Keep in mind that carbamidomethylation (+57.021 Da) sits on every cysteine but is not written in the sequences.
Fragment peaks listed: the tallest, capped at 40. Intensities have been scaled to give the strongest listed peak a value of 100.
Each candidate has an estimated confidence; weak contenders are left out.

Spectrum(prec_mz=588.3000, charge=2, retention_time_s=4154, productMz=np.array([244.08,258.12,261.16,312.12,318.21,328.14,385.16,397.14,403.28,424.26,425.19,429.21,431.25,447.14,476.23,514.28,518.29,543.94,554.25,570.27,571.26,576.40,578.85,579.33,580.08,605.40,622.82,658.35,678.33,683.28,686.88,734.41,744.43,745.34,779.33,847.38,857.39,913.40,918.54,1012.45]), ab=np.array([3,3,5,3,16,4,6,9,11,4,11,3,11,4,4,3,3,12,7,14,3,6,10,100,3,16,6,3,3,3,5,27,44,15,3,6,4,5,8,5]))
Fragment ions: {"476.23": "y4", "605.40": "y5", "734.41": "y6", "847.38": "y7", "918.54": "y8", "258.12": "b2", "312.12": "b3-NH3", "425.19": "b4-NH3", "554.25": "b5-NH3", "683.28": "b6-NH3", "913.40": "b8-NH3", "1012.45": "b9-NH3", "579.33": "p-H2O++"}
Proposed peptide: QEALEEMVVK, almost certain
Modified residues: none
Calculated monoisotopic mass: 1174.5904 Da
Precursor error: -4.2 ppm
Matched intensity: 48%
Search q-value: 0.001
Protein match: Thioredoxin domain-containing protein (AB1Y20_005354, A0AB34J414)
Protein's organism: Prymnesium parvum
Measured neutral mass: 1174.585 Da

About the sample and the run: Organism of origin: Prymnesium parvum. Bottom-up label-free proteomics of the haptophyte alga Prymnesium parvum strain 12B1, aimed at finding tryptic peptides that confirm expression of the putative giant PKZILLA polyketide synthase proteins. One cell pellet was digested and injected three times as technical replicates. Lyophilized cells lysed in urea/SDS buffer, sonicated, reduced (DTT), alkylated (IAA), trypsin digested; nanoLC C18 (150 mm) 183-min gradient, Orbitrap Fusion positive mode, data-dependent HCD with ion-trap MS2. Conditions of this sample: strain: 12B1; material: lyophilized cell pellet; extract: tryptic peptides (urea/SDS lysate). enzyme=trypsin. Instrument and fragmentation method: Orbitrap Fusion, CID. Expect fragment mass errors of up to 0.5 m/z.